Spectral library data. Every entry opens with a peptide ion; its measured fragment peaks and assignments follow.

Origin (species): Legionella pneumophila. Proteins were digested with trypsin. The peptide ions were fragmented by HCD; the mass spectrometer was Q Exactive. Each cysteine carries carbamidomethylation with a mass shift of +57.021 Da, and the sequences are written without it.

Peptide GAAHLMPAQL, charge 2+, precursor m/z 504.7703
- 101.0716 | 42 <a2>
- 102.0556 | 6
- 104.0535 | 19 <immonium M>
- 110.0718 | 37 <immonium H>
- 115.0871 | 13
- 120.0813 | 17
- 129.0662 | 8 <b2>
- 129.1026 | 28
- 130.0655 | 23
- 130.0865 | 4
- 132.1023 | 40 <y1>
- 136.0760 | 12
- 141.1024 | 9
- 143.1182 | 5
- 146.0604 | 8
- 147.1131 | 7
- 159.0920 | 14
- 169.0975 | 16
- 170.0604 | 5
- 171.1131 | 13
- 173.0925 | 4
- 173.1288 | 86
- 174.0552 | 4
- 182.0816 | 5
- 186.1240 | 10
- 187.1446 | 6
- 188.0710 | 33
- 191.0818 | 4
- 197.1289 | 17
- 200.1034 | 5 <b3>
- 201.0663 | 6
- 201.1237 | 28
- 202.0505 | 5
- 203.0853 | 12
- 203.1394 | 5
- 205.0976 | 16
- 216.1347 | 9
- 226.1191 | 4
- 229.1551 | 23
- 230.1291 | 5
- 242.1503 | 34 <y2-18>
- 243.1343 | 36 <y2-17>
- 251.1509 | 6
- 257.1322 | 8
- 260.1611 | 9 <y2>
- 260.1973 | 5
- 262.1191 | 6
- 274.1227 | 6
- 274.1533 | 6
- 297.1560 | 20 <internal-PAQ>
- 302.1537 | 16
- 302.3649 | 22
- 306.1451 | 6
- 309.1675 | 7 <a4>
- 309.6720 | 12
- 317.1593 | 9
- 319.1404 | 10
- 320.1353 | 11
- 330.1663 | 5
- 334.1798 | 5
- 337.1624 | 15 <b4>
- 339.6736 | 14 <b7^2>
- 347.2295 | 8
- 372.1596 | 7
- 373.1911 | 6
- 375.1918 | 5 <b8^2>
- 389.1855 | 4
- 392.1823 | 4
- 405.2254 | 10 <y7^2>
- 411.2241 | 11 <y4-17>
- 418.2663 | 12
- 422.2514 | 14 <a5>
- 424.1950 | 4
- 428.2510 | 7 <y4>
- 433.2199 | 12
- 447.1992 | 4
- 450.2468 | 40 <b5>
- 468.2041 | 5
- 475.2423 | 5
- 476.2626 | 7 <y9^2>
- 489.2391 | 6
- 517.3355 | 6
- 547.2997 | 6
- 553.2929 | 17 <a6>
- 574.3106 | 4
- 581.2875 | 100 <b6>
- 605.2691 | 10
- 607.3035 | 15
- 618.3375 | 9
- 633.3115 | 6
- 678.3425 | 7 <b7>
- 680.3989 | 6
- 698.3937 | 5
- 718.3533 | 7
- 721.3827 | 5 <a8>
- 746.3961 | 5
- 749.3782 | 36 <b8>
- 807.4153 | 7
- 809.4422 | 12 <y7>
- 877.4368 | 7 <b9>
Chance of being right: 99%